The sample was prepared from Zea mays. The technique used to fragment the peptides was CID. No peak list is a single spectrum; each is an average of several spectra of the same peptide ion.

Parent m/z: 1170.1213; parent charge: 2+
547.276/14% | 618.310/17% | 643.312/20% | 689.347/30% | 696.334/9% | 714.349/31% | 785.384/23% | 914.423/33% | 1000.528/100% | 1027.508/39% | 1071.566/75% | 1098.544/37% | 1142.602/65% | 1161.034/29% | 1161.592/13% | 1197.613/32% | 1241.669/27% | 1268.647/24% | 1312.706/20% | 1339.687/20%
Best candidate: WTVQQAAELAVAAPTIAASLDGR (confident)
Mods: none | Calculated monoisotopic mass: 2338.2281 Da | Intensity explained: 96% | Order not shown by the fragments: W1-Q5, P14-I16, S19-R23
Assignments: 547.276 y5; 618.310 y6; 689.347 y7; 1000.528 y10; 1071.566 y11; 1142.602 y12; 1241.669 y13; 1312.706 y14; 643.312 b5; 714.349 b6; 785.384 b7; 914.423 b8; 1027.508 b9; 1098.544 b10; 1197.613 b11; 1268.647 b12; 1339.687 b13; 696.334 b6-H2O; 1161.592 precursor-NH3++